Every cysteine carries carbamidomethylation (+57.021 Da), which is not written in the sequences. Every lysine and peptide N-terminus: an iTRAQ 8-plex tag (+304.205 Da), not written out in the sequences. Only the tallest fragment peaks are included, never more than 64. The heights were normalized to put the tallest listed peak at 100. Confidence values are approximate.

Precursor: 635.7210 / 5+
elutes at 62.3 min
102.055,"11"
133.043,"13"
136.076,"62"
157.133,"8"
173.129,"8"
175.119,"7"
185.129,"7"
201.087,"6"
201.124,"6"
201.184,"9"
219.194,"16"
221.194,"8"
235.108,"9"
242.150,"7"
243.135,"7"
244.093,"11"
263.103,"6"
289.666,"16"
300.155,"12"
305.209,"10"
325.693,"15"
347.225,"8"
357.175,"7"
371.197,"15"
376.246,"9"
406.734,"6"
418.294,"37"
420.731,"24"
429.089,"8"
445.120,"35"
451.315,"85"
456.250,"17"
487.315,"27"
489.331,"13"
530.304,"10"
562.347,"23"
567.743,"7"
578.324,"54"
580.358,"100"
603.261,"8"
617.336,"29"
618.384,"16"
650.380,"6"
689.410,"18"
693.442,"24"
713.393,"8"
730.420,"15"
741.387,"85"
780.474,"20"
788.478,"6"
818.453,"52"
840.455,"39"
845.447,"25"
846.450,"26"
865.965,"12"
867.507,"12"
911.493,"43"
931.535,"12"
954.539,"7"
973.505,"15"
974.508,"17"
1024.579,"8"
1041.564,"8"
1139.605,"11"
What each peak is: y1 451.315, y2 580.358, y3 693.442, y3++ 347.225, y4 780.474, y5 867.507, y6 954.539, y7 1041.564, b1 418.294, b2 578.324, b3 741.387, b4 840.455, b5 911.493, b6 1024.579, b7 1139.605, y2-H2O 562.347, a3 713.393, int AL-CO 157.133, int SL-CO 173.129, int AL 185.129, int SL 201.124, int DF-CO 235.108, int LE 243.135, int DF 263.103, int ALD 300.155, E immonium 102.055, C(cam) immonium 133.043, Y immonium 136.076, tag ion 305.209
Proposed sequence: LCYVALDFEQEM[+15.9949]ATAASSSSLEK
Chance of being right: 99%
Could also be: nothing close
Formula: C123[13C]14H220N32[15N]2O47S2 | Error: -1.1 ppm | Backbone bonds with an ion: 14 of 22 | Residues whose order the peaks leave open: F8-A16
Apparently also in the isolation window: ALEAELQDLSNQLR (3+), giving y1 175.119, b2 489.331, y4 530.304, y5 617.336, b4 689.410, y6 730.420, b5 818.453, y7 845.447, b6 931.535, y8 973.505

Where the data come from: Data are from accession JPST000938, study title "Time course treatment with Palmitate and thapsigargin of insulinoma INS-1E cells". Biological source: Rattus rattus. Sample details: material: INS-1E insulinoma cells; strain: INS-1E. The protein sample was treated with trypsin for digestion. Spectra from LTQ Orbitrap Velos, fragmentation method HCD.